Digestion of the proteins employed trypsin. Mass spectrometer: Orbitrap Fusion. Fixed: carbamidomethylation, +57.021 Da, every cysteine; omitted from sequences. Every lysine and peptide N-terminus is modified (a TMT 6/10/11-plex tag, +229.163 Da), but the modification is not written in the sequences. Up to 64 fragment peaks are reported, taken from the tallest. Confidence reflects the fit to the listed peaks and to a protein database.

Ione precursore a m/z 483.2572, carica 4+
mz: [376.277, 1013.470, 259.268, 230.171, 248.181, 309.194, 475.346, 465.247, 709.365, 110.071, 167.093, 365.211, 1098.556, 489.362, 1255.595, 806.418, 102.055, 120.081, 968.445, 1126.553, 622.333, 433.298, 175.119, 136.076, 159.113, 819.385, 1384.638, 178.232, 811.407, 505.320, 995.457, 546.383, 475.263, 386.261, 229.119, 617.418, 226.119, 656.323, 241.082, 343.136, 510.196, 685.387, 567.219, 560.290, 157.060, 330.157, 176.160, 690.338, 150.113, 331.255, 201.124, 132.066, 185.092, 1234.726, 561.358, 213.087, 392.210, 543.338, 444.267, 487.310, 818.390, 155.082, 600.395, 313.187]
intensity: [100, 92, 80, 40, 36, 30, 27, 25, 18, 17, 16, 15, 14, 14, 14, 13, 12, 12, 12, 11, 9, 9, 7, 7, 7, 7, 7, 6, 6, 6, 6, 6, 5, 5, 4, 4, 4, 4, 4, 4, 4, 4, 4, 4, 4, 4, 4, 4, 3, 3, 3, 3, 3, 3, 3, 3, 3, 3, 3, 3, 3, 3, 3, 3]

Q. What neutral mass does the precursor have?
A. 1929.000 Da. Working: subtract the proton mass 1.00728 from the m/z, then multiply by 4.

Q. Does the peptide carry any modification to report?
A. No, there is none to report.

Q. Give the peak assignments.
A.
376.28 → y1+
475.35 → y2+
546.38 → y3+
811.41 → b5+
1013.47 → b7+
1126.55 → b8+
1255.60 → b9+
1384.64 → b10+
995.46 → b7-H2O+
1098.56 → a8+
102.06 → Imm-E
110.07 → Imm-H
136.08 → Imm-Y
230.17 → intact tag

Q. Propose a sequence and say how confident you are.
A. GHYSHSDIEEAVK [99%]